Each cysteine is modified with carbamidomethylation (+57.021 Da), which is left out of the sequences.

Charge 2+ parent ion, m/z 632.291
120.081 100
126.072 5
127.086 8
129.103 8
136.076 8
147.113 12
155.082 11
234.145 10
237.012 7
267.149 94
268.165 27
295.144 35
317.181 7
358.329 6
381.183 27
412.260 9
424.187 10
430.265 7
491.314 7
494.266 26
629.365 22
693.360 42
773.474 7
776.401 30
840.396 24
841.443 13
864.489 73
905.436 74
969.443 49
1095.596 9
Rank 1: FFEM[Oxidation]AQLM[Oxidation]SK - 0.99
Modifications: oxidation on M4 and oxidation on M8; Molecular formula: C56H86N12O17S2; Intensity explained: 75%; Backbone bonds with an ion: 7 of 9; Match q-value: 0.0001; Protein: omega-amidase (LOC113493809, A0A7E5VHE9); Residues: 191-200
Fragment ions: 120.081 -> imm F; 129.103 -> y_1-H2O; 147.113 -> y_1; 234.145 -> y_2; 267.149 -> a_2; 295.144 -> b_2; 317.181 -> y_3-CH4SO; 381.183 -> y_3; 424.187 -> b_3; 430.265 -> y_4-CH4SO; 494.266 -> y_4; 629.365 -> y_6-CH4SO; 693.360 -> y_6; 776.401 -> y_7-CH4SO; 840.396 -> y_7; 905.436 -> y_8-CH4SO; 969.443 -> y_8

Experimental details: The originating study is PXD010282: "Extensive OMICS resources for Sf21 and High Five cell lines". Species in the dataset: Spodoptera frugiperda and Trichoplusia ni. The sample: strain: High Five; material: cells; extract: tryptic peptides, high pH reversed-phase prefractionated; method: MaxQuant Andromeda peak list, HCD FTMS. Digest: trypsin. Fragment m/z values are singly charged equivalents where a charge could be assigned, and as recorded otherwise.